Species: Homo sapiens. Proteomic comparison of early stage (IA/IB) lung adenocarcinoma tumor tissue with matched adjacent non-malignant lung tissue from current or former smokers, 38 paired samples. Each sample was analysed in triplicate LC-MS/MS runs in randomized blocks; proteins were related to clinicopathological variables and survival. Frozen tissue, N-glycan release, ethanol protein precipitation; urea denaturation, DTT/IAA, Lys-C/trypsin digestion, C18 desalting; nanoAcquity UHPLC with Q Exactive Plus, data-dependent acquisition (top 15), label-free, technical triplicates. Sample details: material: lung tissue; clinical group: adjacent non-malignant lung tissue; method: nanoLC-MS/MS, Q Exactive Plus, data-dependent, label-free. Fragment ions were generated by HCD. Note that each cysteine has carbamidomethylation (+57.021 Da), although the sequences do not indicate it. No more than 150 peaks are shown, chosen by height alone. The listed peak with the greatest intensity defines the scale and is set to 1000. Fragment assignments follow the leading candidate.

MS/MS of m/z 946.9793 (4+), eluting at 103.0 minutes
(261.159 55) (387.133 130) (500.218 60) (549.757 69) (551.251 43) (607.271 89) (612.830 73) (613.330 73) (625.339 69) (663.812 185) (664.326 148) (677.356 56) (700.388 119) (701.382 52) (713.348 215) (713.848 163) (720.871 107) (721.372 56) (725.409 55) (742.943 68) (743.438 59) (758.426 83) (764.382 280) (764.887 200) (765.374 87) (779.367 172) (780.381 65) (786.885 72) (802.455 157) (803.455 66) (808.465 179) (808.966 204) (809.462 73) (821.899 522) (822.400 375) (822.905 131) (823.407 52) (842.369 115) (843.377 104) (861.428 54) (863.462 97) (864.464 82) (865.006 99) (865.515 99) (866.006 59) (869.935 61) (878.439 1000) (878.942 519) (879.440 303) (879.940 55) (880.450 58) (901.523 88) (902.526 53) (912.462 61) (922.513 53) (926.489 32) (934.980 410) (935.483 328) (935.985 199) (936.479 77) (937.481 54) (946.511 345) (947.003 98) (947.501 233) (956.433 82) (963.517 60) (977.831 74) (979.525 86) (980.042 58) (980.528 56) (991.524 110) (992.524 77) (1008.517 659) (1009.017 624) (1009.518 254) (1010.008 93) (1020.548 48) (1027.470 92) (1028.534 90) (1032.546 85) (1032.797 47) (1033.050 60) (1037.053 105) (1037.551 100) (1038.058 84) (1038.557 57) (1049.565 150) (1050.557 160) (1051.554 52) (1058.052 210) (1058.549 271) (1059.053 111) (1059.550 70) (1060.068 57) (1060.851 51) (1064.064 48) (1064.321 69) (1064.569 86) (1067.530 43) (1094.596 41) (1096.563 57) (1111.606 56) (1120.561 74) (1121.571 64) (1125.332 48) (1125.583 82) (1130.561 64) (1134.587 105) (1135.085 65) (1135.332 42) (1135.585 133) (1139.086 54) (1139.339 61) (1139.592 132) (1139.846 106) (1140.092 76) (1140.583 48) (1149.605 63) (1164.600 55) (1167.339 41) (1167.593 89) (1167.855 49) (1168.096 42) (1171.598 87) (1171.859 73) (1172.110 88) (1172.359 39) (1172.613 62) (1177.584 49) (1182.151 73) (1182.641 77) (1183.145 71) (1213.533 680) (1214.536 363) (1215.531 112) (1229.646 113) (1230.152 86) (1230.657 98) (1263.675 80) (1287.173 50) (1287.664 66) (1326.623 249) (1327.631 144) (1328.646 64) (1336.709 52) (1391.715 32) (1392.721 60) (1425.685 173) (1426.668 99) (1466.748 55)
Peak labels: 261.159 FL internal, 612.830 y11++, 613.330 y11++ isotope, 677.356 y12++, 700.388 y6, 713.348 b14-NH3++, 713.848 b14-NH3++ isotope, 720.871 y13++, 721.372 y13++ isotope, 764.382 y14++, 764.887 y14++ isotope, 779.367 b15++, 821.899 y15++, 822.400 y15++ isotope, 822.905 y15++ 2nd isotope, 823.407 y15++ 3rd isotope, 869.935 y16-NH3++, 878.439 y16++, 878.942 y16++ isotope, 879.440 y16++ 2nd isotope, 879.940 y16++ 3rd isotope, 912.462 y8, 934.980 y17++, 935.483 y17++ isotope, 935.985 y17++ 2nd isotope, 936.479 y17++ 3rd isotope, 1008.517 y18++, 1009.017 y18++ isotope, 1009.518 y18++ 2nd isotope, 1028.534 y29+++, 1050.557 y9-H2O, 1051.554 y9-H2O isotope, 1058.052 y19++, 1058.549 y19++ isotope, 1059.053 y19++ 2nd isotope, 1059.550 y19++ 3rd isotope, 1060.851 y30+++, 1120.561 b21-H2O++, 1149.605 y10-H2O, 1167.593 b11-H2O, 1425.685 b14-NH3
Sequence: STRYPPPAVESDAADIVFLIDSSEGVRPDGFAHIR (prob. 0.90)
PTMs: none; Chemical formula: C168H258N46O54; Calculated monoisotopic mass: 3783.8857 Da; Error: +0.6 ppm; Intensity explained: 46%; Backbone bonds with an ion: 14 of 34; Observed mass: 3783.888 Da